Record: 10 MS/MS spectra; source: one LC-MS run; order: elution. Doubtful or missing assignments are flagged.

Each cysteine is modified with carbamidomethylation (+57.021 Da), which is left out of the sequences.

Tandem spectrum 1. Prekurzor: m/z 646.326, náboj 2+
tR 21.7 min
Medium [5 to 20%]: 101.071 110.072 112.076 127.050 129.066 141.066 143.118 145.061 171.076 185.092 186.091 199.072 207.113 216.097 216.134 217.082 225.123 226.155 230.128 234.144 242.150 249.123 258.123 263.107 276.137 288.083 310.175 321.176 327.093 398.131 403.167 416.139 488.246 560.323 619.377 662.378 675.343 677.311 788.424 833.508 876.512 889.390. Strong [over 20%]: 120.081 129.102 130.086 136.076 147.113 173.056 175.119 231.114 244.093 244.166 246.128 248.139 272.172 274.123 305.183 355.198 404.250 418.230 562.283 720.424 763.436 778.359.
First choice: GDDGALTSK[Carbamyl]VGTK
Reliability: 0.90
Formula: C52H90N16O22
Bond coverage: 8 of 12
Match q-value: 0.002
Protein match: Uncharacterized protein (PHATRDRAFT_50236, B7GDE6)
Marked peaks:
y1-H2O: 129.102
y1-NH3: 130.086
a2: 145.061
y1: 147.113
b2: 173.056
b3: 288.083
y3: 305.183
b4-H2O: 327.093
b5-H2O: 398.131
y4: 404.250
b5: 416.139
y6: 662.378
y7: 763.436
y8: 876.512

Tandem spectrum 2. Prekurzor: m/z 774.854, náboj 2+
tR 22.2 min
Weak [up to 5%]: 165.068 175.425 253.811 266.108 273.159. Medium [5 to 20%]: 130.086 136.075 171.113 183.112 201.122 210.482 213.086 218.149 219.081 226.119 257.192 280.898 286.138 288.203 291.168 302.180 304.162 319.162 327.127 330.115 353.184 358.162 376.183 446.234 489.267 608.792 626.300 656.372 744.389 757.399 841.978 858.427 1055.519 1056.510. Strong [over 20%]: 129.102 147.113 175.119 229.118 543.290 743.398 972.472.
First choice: LDEAM[Oxidation]NDSLPAAER picked at isotope +1
Reliability: 0.99
Formula: C62H102N18O26S
Bond coverage: 10 of 13
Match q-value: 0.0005
Protein match: Uncharacterized protein (PTTT1_LOCUS4975, A0A8J9SEJ0)
Marked peaks:
y1: 175.119
a2: 201.122
int AM[Oxidation]: 219.081
b2: 229.118
y2: 304.162
b3: 358.162
y4: 446.234
y5: 543.290
y6: 656.372
y7: 743.398
y8: 858.427
y9: 972.472

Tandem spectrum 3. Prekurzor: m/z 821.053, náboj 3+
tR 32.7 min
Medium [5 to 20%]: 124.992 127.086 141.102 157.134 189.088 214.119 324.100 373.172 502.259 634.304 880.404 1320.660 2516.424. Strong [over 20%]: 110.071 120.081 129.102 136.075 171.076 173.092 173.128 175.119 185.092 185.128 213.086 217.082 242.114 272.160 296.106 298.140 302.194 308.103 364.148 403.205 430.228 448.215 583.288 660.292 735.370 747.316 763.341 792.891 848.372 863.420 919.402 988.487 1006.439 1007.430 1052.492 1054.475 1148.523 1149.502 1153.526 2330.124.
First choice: IASSYQDSGDVALVSSPHQDNNR picked at isotope +1
Reliability: 0.90
Formula: C101H158N32O40
Bond coverage: 6 of 22
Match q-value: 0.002
Protein match: SAP domain-containing protein (PHATRDRAFT_48676, B7G829)
Marked peaks:
imm(H): 110.071
imm(Y): 136.075
a2: 157.134
y1: 175.119
b2: 185.128
b3: 272.160
y3: 403.205
y7: 880.404
y10: 1153.526

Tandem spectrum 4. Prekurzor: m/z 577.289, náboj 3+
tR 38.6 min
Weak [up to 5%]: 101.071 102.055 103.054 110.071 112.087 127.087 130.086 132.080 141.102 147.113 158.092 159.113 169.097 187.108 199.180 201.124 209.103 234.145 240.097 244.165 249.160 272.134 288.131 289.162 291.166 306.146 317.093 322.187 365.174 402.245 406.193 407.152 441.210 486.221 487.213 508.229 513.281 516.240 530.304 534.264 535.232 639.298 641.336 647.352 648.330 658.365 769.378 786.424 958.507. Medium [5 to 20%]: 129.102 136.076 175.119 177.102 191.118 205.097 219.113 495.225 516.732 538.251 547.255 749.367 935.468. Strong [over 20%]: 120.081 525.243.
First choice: RILNNEDTDREEPK picked at isotope +1
Reliability: 0.55
Marked peaks:
imm(E): 102.055
imm(R-NH3): 112.087
b2-NH3 2+: 127.087
y1-H2O: 129.102
y1-NH3: 130.086
y1: 147.113
y3 2+: 187.108
y2: 244.165
b4 2+: 249.160
y8-H2O 2+: 486.221
y8 2+: 495.225
y5-NH3: 641.336
y5: 658.365

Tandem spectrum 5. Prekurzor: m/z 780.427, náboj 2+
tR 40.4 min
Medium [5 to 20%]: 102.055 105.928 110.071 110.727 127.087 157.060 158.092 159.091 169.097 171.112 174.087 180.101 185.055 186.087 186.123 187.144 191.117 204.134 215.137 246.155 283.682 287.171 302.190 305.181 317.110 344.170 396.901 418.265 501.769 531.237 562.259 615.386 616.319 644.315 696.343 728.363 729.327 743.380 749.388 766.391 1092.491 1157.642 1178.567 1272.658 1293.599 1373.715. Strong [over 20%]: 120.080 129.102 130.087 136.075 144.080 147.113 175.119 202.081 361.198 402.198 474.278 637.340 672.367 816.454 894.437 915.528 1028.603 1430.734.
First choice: KGTDEIVGATIVAER picked at isotope +1
Reliability: 0.99
Formula: C66H115N19O24
Bond coverage: 8 of 14
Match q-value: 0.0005
Protein match: Uncharacterized protein (PTTT1_LOCUS37739, A0A8J9T1S9)
Marked peaks:
imm(E): 102.055
y1-NH3: 158.092
b2-NH3: 169.097
y1: 175.119
b2: 186.123
b3: 287.171
b4: 402.198
b5: 531.237
b6: 644.315
b7: 743.380
y8: 816.454
y9: 915.528
y10: 1028.603
y11: 1157.642
y12: 1272.658
y13: 1373.715
y14: 1430.734

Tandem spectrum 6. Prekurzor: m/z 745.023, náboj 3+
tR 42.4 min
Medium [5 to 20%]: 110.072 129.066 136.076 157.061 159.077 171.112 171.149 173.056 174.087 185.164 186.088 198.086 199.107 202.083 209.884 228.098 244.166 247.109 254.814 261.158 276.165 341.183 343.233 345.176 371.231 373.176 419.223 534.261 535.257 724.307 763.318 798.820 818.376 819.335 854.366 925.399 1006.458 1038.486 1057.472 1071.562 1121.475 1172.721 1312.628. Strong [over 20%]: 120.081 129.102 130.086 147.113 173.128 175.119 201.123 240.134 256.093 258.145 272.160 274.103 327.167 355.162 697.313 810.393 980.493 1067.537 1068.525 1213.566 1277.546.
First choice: N[Deamidated]GTVVQGTVVGVDSTM[Oxidation]NCHLK
Reliability: 0.90
Formula: C91H153N27O34S2
Bond coverage: 8 of 20
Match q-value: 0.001
Protein match: Sm domain-containing protein (PTTT1_LOCUS14858, A0A8J9T077)
Marked peaks:
imm(H): 110.072
y1-H2O: 129.102
y1-NH3: 130.086
y1: 147.113
b2: 173.056
int GTV-H2O: 240.134
b3-H2O: 256.093
int GTV: 258.145
b3: 274.103
a4: 345.176
b4-H2O: 355.162
b4: 373.176
y6: 818.376
y18 2+: 980.493
y8: 1006.458
y9-CH4SO: 1057.472
y9: 1121.475
y11-CH4SO: 1213.566
y11: 1277.546
y12-CH4SO: 1312.628

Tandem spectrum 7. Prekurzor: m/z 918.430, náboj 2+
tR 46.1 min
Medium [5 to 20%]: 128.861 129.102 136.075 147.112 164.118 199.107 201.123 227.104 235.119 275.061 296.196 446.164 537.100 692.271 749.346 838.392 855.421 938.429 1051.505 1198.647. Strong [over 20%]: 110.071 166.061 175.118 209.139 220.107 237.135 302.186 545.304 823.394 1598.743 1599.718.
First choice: VHPETGYIDYDQLER picked at isotope +1
Reliability: 0.90
Formula: C81H119N21O28
Bond coverage: 6 of 14
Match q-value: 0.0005
Protein match: Serine hydroxymethyltransferase (PTTT1_LOCUS44092, A0A8J9TKJ8)
Marked peaks:
imm(H): 110.071
imm(Y): 136.075
y1: 175.118
int PE-CO: 199.107
a2: 209.139
int PE: 227.104
int HP: 235.119
b2: 237.135
y4: 545.304
y6: 823.394
y7: 938.429
y8: 1051.505
y13: 1598.743

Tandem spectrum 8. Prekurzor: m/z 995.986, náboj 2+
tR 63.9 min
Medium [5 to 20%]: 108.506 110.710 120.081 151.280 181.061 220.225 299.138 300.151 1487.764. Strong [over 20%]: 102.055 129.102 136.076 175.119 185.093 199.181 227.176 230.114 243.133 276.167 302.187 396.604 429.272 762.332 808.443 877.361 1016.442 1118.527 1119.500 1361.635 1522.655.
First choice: LLLECSGVLQDAGNEDTR picked at isotope +1
Reliability: 0.90
Formula: C81H136N24O32S
Bond coverage: 7 of 17
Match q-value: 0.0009
Protein match: Uncharacterized protein (PTTT1_LOCUS25114, A0A8J9T6N9)
Marked peaks:
imm(E): 102.055
y1: 175.119
a2: 199.181
b2: 227.176
int LE: 243.133
y2: 276.167
y7: 762.332
y8: 877.361
y10: 1118.527
y13: 1361.635

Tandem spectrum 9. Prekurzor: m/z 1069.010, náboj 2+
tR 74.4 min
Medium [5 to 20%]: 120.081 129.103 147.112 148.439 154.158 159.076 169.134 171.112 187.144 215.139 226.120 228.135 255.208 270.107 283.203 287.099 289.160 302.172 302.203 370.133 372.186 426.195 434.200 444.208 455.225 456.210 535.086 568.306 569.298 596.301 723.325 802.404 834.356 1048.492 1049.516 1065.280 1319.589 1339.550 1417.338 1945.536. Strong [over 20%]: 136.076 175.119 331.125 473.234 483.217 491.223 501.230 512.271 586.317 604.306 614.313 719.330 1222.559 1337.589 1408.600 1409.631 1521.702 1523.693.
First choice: LTGGDGILADSSTLDDLGSGDR picked at isotope +2
Reliability: 0.99
Formula: C86H143N25O38
Bond coverage: 14 of 21
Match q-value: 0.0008
Protein match: DUF1995 domain-containing protein (PTTT1_LOCUS42469, A0A8J9TCQ9)
Marked peaks:
int TG: 159.076
int GI: 171.112
y1: 175.119
a2: 187.144
b2: 215.139
int GGDG: 287.099
int STL: 302.172
int TGGD: 331.125
b5-H2O: 426.195
y4: 434.200
b5: 444.208
a6: 473.234
b6-H2O: 483.217
y5: 491.223
b6: 501.230
a7: 586.317
b7-H2O: 596.301
y6: 604.306
b7: 614.313
y7: 719.330
y8: 834.356
y10: 1048.492
y12: 1222.559
y13: 1337.589
y14: 1408.600
y15: 1521.702

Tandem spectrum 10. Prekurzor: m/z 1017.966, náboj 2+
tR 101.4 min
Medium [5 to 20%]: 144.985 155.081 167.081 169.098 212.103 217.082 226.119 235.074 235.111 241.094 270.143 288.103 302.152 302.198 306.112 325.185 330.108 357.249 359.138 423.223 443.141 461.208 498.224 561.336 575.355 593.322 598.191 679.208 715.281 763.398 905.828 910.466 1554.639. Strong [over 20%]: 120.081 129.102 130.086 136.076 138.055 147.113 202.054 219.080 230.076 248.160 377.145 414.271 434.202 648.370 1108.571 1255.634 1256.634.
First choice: AM[Oxidation]SEEDVFPTFDSFGPLK picked at isotope +2
Reliability: 0.99
Formula: C92H133N19O31S
Bond coverage: 11 of 17
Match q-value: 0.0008
Protein match: RRM domain-containing protein (PHATRDRAFT_42828, B7FPP7)
Marked peaks:
imm(F): 120.081
y1-H2O: 129.102
y1-NH3: 130.086
y1: 147.113
b2-CH4SO: 155.081
int SE: 217.082
b2: 219.080
int M[Oxidation]S: 235.074
b3-H2O: 288.103
int FGP: 302.152
b3: 306.112
y3: 357.249
y4: 414.271
y5: 561.336
y6: 648.370
y7: 763.398
y8: 910.466
y10: 1108.571
y11: 1255.634
y11 iso1: 1256.634

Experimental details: Sample source (organism): Phaeodactylum tricornutum. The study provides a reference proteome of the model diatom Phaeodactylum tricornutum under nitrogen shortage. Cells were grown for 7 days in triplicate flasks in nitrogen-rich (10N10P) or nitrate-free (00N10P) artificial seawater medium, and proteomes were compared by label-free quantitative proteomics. The sample: strain: Pt1 CCMP2561; material: cells; time: 7 days. The peptides result from digestion with trypsin. Spectra from Q Exactive HF, fragmentation method HCD.